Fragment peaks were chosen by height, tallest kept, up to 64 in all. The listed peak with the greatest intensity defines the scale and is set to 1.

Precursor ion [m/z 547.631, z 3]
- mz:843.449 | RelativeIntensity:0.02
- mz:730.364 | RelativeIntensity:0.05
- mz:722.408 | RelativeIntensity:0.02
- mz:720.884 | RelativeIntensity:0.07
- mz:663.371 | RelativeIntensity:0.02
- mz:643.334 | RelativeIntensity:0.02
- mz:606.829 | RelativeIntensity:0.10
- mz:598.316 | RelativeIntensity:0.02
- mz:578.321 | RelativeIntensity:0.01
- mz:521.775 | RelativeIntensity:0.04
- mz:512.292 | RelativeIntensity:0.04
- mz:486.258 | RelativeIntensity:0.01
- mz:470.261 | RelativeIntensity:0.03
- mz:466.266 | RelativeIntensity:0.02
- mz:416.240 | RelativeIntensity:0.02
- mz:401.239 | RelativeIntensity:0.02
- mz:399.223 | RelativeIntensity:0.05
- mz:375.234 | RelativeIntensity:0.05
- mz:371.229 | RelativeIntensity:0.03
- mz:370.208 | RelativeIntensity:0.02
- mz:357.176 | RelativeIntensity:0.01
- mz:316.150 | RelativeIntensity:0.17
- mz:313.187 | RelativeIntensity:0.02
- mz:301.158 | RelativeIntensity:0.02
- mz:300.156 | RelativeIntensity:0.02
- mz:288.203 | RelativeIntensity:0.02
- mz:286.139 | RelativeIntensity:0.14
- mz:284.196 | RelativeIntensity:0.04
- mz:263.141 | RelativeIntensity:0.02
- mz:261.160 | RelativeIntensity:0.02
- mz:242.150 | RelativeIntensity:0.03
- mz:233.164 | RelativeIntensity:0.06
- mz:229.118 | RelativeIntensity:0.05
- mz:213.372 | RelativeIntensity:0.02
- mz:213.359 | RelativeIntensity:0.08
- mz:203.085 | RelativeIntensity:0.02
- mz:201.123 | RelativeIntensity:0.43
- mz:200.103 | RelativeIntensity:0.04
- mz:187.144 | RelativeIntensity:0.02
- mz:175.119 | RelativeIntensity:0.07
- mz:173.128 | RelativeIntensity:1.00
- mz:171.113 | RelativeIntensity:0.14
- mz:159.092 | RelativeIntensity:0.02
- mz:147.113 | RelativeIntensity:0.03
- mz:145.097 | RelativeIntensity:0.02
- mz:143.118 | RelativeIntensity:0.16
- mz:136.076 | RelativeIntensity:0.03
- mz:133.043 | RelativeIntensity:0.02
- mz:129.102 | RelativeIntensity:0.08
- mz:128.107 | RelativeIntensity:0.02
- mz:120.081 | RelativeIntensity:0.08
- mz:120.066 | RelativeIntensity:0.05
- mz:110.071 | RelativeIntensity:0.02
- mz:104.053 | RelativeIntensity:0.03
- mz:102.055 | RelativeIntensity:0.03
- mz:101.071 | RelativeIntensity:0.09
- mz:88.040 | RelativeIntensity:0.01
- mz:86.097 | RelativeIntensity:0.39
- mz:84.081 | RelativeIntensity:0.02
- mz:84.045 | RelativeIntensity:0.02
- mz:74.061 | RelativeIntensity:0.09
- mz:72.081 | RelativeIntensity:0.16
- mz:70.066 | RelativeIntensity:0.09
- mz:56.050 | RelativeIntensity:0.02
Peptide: TVDIGLAQLSMHSIR
Confidence in the match: very strong, 99%
Modified residues: none | Chemical formula: C70H121N21O22S | Calculated monoisotopic mass: 1639.8716 Da | Matched intensity: 80% | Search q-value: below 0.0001 | Protein: aspartyl aminopeptidase (CNAG_01169, J9VNI6) | Position in protein: 475-489 | Taxon: Cryptococcus neoformans
Fragment ions: 173.128 [a2] | 201.123 [b2] | 86.097 [immonium L/I] | 316.150 [b3] | 143.118 [internal IG-CO] | 72.081 [immonium V] | 286.139 [internal DIG] | 171.113 [internal IG] | 606.829 [y11^2+] | 74.061 [a1] | 101.071 [immonium Q] | 175.119 [y1] | 720.884 [y13^2+] | 375.234 [y3] | 730.364 [y6] | 229.118 [internal DI] | 399.223 [internal DIGL] | 521.775 [y9^2+] | 512.292 [y4] | 200.103 [internal AQ] | 284.196 [internal IGL] | 242.150 [internal QL] | 104.053 [immonium M] | 643.334 [y5] | 843.449 [y7] | 84.045 [immonium Q-NH3] | 663.371 [y12^2+] | 370.208 [internal GLAQ] | 110.071 [immonium H] | 288.203 [y2] | 313.187 [internal LAQ] | 598.316 [y11-NH3^2+] | 486.258 [b5] | 88.040 [immonium D] | 357.176 [y6-NH3^2+] | 578.321 [y10^2+]

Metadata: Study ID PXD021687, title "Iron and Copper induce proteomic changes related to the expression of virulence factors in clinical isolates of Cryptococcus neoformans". The specimen is from Cryptococcus neoformans VNI. The sample: strain: clinical isolate 2807 (VNI); material: cytoplasmic protein extract of yeast cells; medium: minimal medium. The peptides result from digestion with trypsin. The spectra were recorded on Q Exactive HF.